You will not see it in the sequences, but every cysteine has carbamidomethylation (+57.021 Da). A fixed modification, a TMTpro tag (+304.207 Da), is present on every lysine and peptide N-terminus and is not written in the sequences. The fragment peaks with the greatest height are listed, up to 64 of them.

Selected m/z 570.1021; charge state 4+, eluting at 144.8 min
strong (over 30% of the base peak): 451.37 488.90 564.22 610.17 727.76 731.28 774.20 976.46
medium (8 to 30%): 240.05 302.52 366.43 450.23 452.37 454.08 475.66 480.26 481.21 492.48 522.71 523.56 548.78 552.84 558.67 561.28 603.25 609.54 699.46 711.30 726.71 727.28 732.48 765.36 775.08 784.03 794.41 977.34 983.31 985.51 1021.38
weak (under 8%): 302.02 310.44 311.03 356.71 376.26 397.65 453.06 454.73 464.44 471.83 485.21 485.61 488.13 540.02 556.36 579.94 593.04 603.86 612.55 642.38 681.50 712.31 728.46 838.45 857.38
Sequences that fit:
1. AVQQPDGLAVLGIFLK | 90%
Modified residues: only the fixed ones
Calculated monoisotopic mass: 2276.3753 Da
Mass error: +1.7 ppm
Bonds covered: 8 of 15
Peak assignments: 451.37 -> y1 +K, 564.22 -> y2 +L, 711.30 -> y3 +F, 774.20 -> y12^2, 376.26 -> b1 +A, 603.25 -> b3 +VQ, 731.28 -> b4 +Q, 642.38 -> b10^2, 727.76 -> b12^2 +LG, 784.03 -> b13^2 +I, 857.38 -> b14^2 +F, 976.46 -> y6-H2O, 983.31 -> b7-NH3, 452.37 -> y1 isotope, 712.31 -> y3 isotope, 977.34 -> y6-H2O isotope

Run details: Organism(s): Mus musculus. Conditions of this sample: material: retina; mixed conditions: nine mouse strains at 4, 12 and 18 months, both sexes, plus pooled carrier channel. Digestion protease: trypsin. Data were collected with CID fragmentation on Orbitrap Eclipse. Fragments were measured at unit resolution, so match them within 0.5 m/z.